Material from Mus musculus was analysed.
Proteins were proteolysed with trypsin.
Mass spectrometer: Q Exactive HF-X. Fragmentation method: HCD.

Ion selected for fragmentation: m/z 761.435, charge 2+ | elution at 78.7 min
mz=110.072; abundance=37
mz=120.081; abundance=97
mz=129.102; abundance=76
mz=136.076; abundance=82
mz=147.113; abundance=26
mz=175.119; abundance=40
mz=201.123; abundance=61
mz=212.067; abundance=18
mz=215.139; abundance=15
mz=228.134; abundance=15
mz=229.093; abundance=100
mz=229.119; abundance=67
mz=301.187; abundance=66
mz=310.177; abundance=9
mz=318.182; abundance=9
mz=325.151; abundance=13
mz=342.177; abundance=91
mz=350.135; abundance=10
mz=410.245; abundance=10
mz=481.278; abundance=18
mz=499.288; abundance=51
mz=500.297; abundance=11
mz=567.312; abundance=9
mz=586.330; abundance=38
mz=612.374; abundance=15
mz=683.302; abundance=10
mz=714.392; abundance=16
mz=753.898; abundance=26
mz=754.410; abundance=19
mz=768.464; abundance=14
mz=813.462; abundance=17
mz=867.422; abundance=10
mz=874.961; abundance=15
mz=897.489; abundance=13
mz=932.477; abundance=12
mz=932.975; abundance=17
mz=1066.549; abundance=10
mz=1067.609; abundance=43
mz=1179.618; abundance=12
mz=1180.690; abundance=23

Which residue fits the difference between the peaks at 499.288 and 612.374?
The residue matching the gap of 113.086 is leucine or isoleucine (L/I), residue mass 113.084.

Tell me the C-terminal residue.
K, lysine.

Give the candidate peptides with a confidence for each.
NNLLGLEGVLPTPGK (confident, 99%)

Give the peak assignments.
y1-H2O = 129.102 | y1 = 147.113 | b2-NH3 = 212.067 | NL internal = 228.134 | b2 = 229.093 | y3 = 301.187 | b3-NH3 = 325.151 | b3 = 342.177 | y5-H2O = 481.278 | y5 = 499.288 | y6 = 612.374 | b7 = 754.410 | y8 = 768.464 | y11 = 1067.609 | y12 = 1180.690

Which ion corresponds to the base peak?
Peak at m/z 229.093, assigned b2: the first 2 residues (NN), charge 1+.

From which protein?
Grainyhead-like protein 3 homolog (Grhl3, Q5FWH3), residues 130 to 144.

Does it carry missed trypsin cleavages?
None were missed.

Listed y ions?
y1, y3, y5, y6, y8, y11 and y12.